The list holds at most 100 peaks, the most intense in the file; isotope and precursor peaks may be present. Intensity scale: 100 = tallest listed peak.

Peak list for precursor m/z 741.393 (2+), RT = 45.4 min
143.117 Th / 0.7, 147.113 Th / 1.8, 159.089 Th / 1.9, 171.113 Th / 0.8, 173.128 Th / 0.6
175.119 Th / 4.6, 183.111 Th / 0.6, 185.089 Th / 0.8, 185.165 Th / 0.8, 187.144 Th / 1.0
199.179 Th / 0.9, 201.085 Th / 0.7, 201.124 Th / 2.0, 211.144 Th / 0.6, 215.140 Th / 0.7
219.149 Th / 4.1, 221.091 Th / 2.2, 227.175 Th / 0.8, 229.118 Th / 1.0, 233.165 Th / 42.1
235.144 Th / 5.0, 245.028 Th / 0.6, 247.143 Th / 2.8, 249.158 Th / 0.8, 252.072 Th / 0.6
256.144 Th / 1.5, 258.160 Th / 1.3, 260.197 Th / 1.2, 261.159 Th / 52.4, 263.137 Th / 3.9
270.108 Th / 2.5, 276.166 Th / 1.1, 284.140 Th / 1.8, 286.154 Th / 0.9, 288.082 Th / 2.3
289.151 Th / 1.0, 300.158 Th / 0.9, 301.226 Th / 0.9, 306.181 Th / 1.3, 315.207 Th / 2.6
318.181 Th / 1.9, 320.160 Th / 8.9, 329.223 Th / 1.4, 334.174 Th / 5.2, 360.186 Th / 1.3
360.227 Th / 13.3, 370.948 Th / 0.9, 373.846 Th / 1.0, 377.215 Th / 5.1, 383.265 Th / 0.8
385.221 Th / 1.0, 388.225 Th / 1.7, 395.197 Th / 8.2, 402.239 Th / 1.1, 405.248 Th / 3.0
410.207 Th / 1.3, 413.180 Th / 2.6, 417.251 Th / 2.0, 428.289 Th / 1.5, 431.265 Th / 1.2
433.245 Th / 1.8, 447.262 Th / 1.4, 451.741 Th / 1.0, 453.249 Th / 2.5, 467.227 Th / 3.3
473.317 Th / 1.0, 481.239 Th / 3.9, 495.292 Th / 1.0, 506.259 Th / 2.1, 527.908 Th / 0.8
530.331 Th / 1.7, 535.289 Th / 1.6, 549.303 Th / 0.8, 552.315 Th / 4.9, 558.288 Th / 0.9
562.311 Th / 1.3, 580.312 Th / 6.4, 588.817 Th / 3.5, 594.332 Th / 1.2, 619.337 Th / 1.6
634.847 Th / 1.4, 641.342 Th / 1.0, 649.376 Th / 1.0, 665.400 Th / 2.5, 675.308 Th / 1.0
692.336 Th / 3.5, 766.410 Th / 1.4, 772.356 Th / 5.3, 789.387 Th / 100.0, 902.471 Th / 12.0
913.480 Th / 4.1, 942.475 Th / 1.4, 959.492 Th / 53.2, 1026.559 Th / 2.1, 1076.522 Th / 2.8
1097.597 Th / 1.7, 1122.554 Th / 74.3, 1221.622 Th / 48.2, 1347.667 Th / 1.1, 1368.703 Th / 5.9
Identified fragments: y(1) +R = 175.12, y(2) +T = 276.17, y(3) +T = 377.22, y(4) +E = 506.26, y(5) +W = 692.34, y(6) +P = 789.39, y(6)(2+) = 395.20, y(7) +L = 902.47, y(7)(2+) = 451.74, y(8) +G = 959.49, y(9) +Y = 1122.55, y(10) +V = 1221.62, y(11) +F = 1368.70, b(2) +IF = 261.16, b(3) +V = 360.23, b(5) +YG = 580.31, y(3)-17 = 360.19, y(5)-17 = 675.31, y(6)-17 = 772.36, y(8)-17 = 942.48, a(2) = 233.17, a(5) = 552.32, GL-28 internal = 143.12, GL internal = 171.11, LP internal = 211.14, FV-28 internal = 219.15, YG internal = 221.09, VY-28 internal = 235.14, FV internal = 247.14, PW-28 internal = 256.14, VY internal = 263.14, PW internal = 284.14, VYG internal = 320.16, YGL internal = 334.17, FVY internal = 410.21, PWE internal = 413.18, VYGL internal = 433.25, FVYG internal = 467.23, W immonium = 159.09
Proposed peptide: IFVYGLPWETTR [99%]
Modifications: none | Explained intensity: 85% | Bond coverage: 11 of 11 | Residues the ladder does not order: none

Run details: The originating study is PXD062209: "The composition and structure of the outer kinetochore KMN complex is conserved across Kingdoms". The sample comes from Arabidopsis thaliana. The sample: material: cell suspension culture; extract: GSrhino affinity purification, on-bead digest. Proteolysis: trypsin. MS used: Q Exactive.